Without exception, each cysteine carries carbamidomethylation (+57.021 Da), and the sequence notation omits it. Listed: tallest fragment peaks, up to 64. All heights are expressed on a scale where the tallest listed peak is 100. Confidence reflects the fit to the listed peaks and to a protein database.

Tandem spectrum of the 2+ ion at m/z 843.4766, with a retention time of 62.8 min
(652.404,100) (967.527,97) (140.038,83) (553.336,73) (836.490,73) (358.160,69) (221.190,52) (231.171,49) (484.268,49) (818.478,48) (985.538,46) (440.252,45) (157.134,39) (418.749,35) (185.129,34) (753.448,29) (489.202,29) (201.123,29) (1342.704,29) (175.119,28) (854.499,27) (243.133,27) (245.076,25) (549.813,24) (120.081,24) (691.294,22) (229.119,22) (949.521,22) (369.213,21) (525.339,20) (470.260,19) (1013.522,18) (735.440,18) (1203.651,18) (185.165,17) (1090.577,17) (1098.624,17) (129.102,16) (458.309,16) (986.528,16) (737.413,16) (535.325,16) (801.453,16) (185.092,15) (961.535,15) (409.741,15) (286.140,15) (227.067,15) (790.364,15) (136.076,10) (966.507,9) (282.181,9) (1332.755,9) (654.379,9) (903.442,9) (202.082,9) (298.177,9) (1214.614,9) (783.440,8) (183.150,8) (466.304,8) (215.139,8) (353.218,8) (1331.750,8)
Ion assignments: 652.404 -> b(7), 967.527 -> b(10)-H2O, 553.336 -> b(6), 836.490 -> b(9)-H2O, 358.160 -> internal LED, 231.171 -> y(2), 985.538 -> b(10), 440.252 -> b(5), 753.448 -> b(8), 489.202 -> internal MLED, 1342.704 -> b(13), 854.499 -> b(9), 369.213 -> b(4), 525.339 -> a(6), 735.440 -> b(8)-H2O, 1098.624 -> b(11), 535.325 -> b(6)-H2O, 185.092 -> b(2), 282.181 -> internal PIA, 298.177 -> b(3), 466.304 -> internal PIAAL, 353.218 -> internal PIAA
Call: SPIAALVTTMLEDLVL (99%)
Chemical formula: C76H132N16O24S; Monoisotopic mass: 1684.9321 Da; Precursor mass error: +3.9 ppm; Bond coverage: 12 of 15; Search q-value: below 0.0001; Protein's organism: Frankia alni; Residues whose order the peaks leave open: S1-P2, E12-D13, V15-L16

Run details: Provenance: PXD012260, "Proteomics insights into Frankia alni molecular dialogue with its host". Organism: Frankia alni ACN14a. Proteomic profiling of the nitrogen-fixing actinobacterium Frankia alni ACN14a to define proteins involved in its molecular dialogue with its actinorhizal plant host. The proteins underwent trypsin digestion. The data come from Q Exactive.